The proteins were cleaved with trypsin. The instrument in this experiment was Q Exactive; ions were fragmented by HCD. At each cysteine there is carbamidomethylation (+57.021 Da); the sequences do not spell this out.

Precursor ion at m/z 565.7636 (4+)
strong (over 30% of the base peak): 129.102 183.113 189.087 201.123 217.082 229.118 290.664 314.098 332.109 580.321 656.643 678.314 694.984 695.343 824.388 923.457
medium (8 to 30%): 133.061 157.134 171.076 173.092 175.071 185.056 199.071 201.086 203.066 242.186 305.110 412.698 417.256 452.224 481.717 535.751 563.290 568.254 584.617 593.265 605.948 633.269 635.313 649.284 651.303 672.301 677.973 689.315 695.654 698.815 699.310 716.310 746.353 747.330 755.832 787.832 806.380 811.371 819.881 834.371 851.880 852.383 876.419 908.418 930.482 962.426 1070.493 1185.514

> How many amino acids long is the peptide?
It contains 18 residues.

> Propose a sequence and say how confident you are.
LDSELKNM[+15.9949]QDM[+15.9949]VEDYRNK
Confidence in the match: firm

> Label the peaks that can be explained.
129.102 (y1-H2O); 175.071 (internal-DS-CO); 185.056 (internal-DS-H2O); 189.087 (internal-SE-CO); 199.071 (internal-SE-H2O); 201.123 (a2); 203.066 (internal-DS); 217.082 (internal-SE); 229.118 (b2); 242.186 (internal-LK); 290.664 (y4++); 314.098 (internal-DSE-H2O); 332.109 (internal-DSE); 412.698 (y6++); 417.256 (y3); 535.751 (y8++); 563.290 (y4-NH3); 568.254 (y13+++); 580.321 (y4); 593.265 (y9++); 605.948 (y14+++); 677.973 (y16+++); 678.314 (y5-NH3); 695.343 (y5); 716.310 (y17+++); 755.832 (y12-CH4SO++); 787.832 (y12++); 806.380 (y6-H2O); 819.881 (y13-CH4SO++); 824.388 (y6); 851.880 (y13++); 852.383 (y13++ isotope); 876.419 (y14-CH4SO++); 908.418 (y14++); 923.457 (y7); 1070.493 (y8); 1185.514 (y9)

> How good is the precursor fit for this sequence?
The m/z should be 565.7610 in theory, so the error is +4.7 ppm.

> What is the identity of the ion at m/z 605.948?
Ion: y14+++. m/z: 605.948. Corresponds to the last 14 residues (LKNMQDMVEDYRNK), charge 3+.

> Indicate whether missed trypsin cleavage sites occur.
Cleavage did not occur after K6 and R16; the total is 2.

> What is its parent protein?
Keratin, type II cytoskeletal 1 (KRT1, P04264), residues 252 to 269.